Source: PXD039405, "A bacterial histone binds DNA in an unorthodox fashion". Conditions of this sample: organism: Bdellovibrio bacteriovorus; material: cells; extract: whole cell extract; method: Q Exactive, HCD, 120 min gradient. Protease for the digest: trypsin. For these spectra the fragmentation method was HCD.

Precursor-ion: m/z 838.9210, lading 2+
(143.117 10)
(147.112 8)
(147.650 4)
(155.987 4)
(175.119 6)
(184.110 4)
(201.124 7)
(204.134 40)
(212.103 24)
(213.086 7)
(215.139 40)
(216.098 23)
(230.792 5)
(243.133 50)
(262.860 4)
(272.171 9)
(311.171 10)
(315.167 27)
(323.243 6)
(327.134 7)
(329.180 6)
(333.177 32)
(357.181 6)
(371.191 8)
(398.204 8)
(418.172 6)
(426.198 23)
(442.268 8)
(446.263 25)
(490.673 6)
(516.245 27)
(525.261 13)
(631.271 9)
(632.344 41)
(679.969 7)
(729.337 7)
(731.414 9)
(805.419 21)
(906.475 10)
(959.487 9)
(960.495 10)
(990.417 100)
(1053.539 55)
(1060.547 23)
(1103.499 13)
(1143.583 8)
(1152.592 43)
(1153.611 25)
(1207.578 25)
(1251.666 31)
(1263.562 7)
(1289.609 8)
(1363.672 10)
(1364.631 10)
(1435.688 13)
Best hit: IEAGVM[+15.9949]TNNVWLEGK (0.99)
Precursor mass error: +2.1 ppm
From protein: TonB-dependent receptor (Bd1572, Q6MMQ4)
Residues: 180-194
Observed mass: 1675.827 Da
Order taken from the database: I1-E2
Peaks accounted for:
(143.117 10) none
(147.112 8) y1+
(147.650 4) none
(155.987 4) none
(175.119 6) none
(184.110 4) none
(201.124 7) none
(204.134 40) y2+
(212.103 24) none
(213.086 7) none
(215.139 40) a2+
(216.098 23) none
(230.792 5) none
(243.133 50) b2+
(262.860 4) none
(272.171 9) none
(311.171 10) none
(315.167 27) y3-H2O+
(323.243 6) none
(327.134 7) none
(329.180 6) none
(333.177 32) y3+
(357.181 6) none
(371.191 8) b4+
(398.204 8) none
(418.172 6) none
(426.198 23) none
(442.268 8) none
(446.263 25) y4+
(490.673 6) none
(516.245 27) none
(525.261 13) none
(631.271 9) none
(632.344 41) y5+
(679.969 7) none
(729.337 7) none
(731.414 9) y6+
(805.419 21) none
(906.475 10) none
(959.487 9) y8+
(960.495 10) y8+ isotope
(990.417 100) none
(1053.539 55) none
(1060.547 23) y9+
(1103.499 13) none
(1143.583 8) y10-CH4SO+
(1152.592 43) none
(1153.611 25) none
(1207.578 25) y10+
(1251.666 31) none
(1263.562 7) none
(1289.609 8) y11-NH3+
(1363.672 10) y12+
(1364.631 10) none
(1435.688 13) none
Probably co-isolated: SQSSSVIPFDDDEPR, 2+, precursor 839.88. Ions: y1+ 175.12, b2+ 216.10, y2+ 272.17, y4+ 516.25, y5+ 631.27, y8+ 990.42, y9+ 1103.50